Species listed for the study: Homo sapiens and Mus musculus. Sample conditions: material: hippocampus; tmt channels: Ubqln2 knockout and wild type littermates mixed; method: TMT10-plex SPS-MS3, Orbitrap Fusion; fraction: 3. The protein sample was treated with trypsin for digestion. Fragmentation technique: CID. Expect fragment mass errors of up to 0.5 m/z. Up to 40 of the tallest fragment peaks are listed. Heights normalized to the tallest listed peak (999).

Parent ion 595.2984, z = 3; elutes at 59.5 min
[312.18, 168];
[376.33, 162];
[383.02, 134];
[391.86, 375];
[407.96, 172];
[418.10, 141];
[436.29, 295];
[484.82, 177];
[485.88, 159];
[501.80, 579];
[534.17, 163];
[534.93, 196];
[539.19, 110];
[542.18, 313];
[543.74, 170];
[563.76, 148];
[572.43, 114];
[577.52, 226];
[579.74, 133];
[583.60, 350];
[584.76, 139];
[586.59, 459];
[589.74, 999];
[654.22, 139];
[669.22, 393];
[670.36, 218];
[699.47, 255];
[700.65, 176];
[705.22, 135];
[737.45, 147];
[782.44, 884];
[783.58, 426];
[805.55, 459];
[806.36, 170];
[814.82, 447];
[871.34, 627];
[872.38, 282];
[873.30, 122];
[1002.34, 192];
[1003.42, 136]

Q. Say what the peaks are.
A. 312.18 y_2; 539.19 y_4; 654.22 y_5; 871.34 y_7; 436.29 y_7++; 1002.34 y_8; 501.80 y_8++; 586.59 y_10++; 669.22 b_5; 782.44 b_6; 805.55 b_13++; 391.86 y_10+++ or b_6++; 418.10 b_2 or y_11-H2O+++; 670.36 b_5 13C; 783.58 b_6 13C; 872.38 y_7 13C; 1003.42 y_8 13C

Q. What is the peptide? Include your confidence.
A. [TMT6plex]-STPPGLMGC[Carbamidomethyl]DNIHR
Certainty: 0.99

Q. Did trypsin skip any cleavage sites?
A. Zero missed sites.